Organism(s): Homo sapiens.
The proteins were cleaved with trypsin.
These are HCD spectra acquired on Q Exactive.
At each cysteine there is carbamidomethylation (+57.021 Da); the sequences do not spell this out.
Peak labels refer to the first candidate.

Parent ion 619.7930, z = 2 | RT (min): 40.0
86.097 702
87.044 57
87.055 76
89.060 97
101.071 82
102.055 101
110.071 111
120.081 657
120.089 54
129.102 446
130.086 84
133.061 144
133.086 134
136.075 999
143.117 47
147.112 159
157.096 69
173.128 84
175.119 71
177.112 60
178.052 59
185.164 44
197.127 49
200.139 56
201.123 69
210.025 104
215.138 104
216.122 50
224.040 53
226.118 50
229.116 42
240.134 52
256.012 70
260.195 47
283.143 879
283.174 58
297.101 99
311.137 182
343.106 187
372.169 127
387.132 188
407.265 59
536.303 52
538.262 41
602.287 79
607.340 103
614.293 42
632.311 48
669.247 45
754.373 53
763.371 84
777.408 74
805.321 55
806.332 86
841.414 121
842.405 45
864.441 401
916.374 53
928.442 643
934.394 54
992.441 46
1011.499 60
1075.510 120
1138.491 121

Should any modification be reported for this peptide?
Yes, report oxidation on M5.

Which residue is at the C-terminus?
Residue: lysine (K).

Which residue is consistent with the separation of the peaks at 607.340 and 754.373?
Measured gap 147.033 versus residue mass 147.035: a match to methionine (M) with oxidation.

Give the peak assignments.
86.097 → imm L/I
102.055 → imm E
120.081 → imm F
129.102 → y1-H2O
130.086 → y1-NH3
136.075 → imm Y
147.112 → y1
260.195 → y2
283.143 → a2
311.137 → b2
407.265 → y3
536.303 → y4
538.262 → y9 2+
607.340 → y5
754.373 → y6
777.408 → y7-CH4SO
841.414 → y7
864.441 → y8-CH4SO
928.442 → y8
1075.510 → y9

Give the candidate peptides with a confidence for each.
* YFSSM(+15.99)AEFLK	99%